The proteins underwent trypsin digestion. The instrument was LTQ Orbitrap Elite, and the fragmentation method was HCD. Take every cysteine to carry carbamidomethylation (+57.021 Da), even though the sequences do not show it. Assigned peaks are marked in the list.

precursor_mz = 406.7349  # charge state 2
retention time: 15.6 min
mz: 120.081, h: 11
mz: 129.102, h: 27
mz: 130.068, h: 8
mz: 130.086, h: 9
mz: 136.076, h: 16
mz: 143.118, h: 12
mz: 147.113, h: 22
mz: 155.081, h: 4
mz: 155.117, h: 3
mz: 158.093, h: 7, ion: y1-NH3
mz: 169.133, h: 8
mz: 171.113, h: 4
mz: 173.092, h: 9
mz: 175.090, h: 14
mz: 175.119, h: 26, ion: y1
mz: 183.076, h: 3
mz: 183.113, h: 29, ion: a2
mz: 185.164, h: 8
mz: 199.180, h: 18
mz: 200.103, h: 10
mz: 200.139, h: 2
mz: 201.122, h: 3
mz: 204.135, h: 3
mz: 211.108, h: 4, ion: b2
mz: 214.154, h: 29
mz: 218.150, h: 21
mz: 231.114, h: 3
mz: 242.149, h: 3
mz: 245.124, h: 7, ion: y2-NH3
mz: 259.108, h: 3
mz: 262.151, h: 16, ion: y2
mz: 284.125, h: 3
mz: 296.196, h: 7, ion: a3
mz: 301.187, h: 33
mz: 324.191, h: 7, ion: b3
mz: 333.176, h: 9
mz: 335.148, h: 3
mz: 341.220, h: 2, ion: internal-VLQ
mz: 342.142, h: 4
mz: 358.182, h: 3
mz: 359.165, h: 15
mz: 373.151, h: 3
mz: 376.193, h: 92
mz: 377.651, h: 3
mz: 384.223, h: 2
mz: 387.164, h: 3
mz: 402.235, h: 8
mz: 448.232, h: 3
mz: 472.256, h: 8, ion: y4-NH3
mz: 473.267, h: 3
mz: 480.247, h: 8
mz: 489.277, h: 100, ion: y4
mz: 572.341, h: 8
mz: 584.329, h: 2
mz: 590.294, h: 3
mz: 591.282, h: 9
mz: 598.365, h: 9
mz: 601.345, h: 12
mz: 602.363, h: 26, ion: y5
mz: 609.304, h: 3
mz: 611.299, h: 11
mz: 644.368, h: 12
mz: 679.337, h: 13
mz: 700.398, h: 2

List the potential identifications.
[-17.0265]-QVLQVSR - 85%